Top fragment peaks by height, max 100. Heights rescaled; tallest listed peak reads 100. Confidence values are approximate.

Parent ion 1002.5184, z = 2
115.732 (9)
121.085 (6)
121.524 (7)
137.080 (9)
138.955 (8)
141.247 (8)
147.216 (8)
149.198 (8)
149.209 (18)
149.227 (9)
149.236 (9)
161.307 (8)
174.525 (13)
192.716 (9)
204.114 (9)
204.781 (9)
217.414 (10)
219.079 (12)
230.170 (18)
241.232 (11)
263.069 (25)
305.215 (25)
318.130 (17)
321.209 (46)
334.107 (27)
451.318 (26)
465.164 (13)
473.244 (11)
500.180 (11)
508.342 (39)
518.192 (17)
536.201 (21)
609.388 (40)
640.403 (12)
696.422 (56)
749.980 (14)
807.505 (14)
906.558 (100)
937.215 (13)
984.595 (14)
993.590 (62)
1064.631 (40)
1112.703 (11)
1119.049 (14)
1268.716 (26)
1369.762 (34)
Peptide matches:
1) TTDM[Oxidation]AVTGFASPLSTGK[TMTpro]	99%
PTMs: oxidation on M4 and a TMTpro tag on K17
Formula: C80[13C]7H143N19[15N]2O30S
Monoisotopic mass: 2003.0206 Da
Explained intensity: 63%
Bond coverage: 12 of 16
Stretches of unproven order: T1-D3, G8-F9, P12-L13
Annotated peaks: 219.08 (internal-M[Oxidation]A), 263.07 (internal-DM[Oxidation]), 305.22 (tag ion), 318.13 (b3), 334.11 (internal-DM[Oxidation]A), 451.32 (y1), 465.16 (b4), 508.34 (y2), 518.19 (b5-H2O), 536.20 (b5), 609.39 (y3), 696.42 (y4), 906.56 (y6), 993.59 (y7), 1064.63 (y8), 1268.72 (y10), 1369.76 (y11)

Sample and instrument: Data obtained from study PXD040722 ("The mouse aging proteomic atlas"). Organism of origin: Mus musculus. Experimental condition: strain: C57BL/6J; genotype: wild type; mixed in run: ages 6, 15, 24 and 30 months. The protein sample was treated with trypsin for digestion. The instrument in this experiment was Orbitrap Fusion Lumos.